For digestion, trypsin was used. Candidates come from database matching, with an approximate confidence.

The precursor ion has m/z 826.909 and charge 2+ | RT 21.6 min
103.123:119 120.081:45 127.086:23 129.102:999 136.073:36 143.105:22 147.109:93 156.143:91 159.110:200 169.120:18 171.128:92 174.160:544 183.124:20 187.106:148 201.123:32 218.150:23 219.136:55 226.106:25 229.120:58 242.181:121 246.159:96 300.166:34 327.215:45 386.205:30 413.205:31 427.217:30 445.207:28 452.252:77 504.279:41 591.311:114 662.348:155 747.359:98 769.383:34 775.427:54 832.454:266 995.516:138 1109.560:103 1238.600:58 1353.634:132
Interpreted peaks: 504.279 [y4], 591.311 [y5 +S], 662.348 [y6 +A], 775.427 [y7 +L], 832.454 [y8 +G], 995.516 [y9 +Y], 1109.560 [y10 +N], 1238.600 [y11 +E], 1353.634 [y12 +D], 187.106 [b2 +SV], 129.102 [y1-H2O], 386.205 [y3-NH3], 445.207 [int(STQQ)], 136.073 [immonium Y]
Likeliest peptide: SVIDENYGLASTQQK, probability 99%
Mods: none | Molecular formula: C70H113N19O27 | Calculated monoisotopic mass: 1651.8053 Da | Matched intensity: 53% | Backbone bonds with an ion: 10 of 14 | Residues the ladder does not order: S1-V2, T12-K15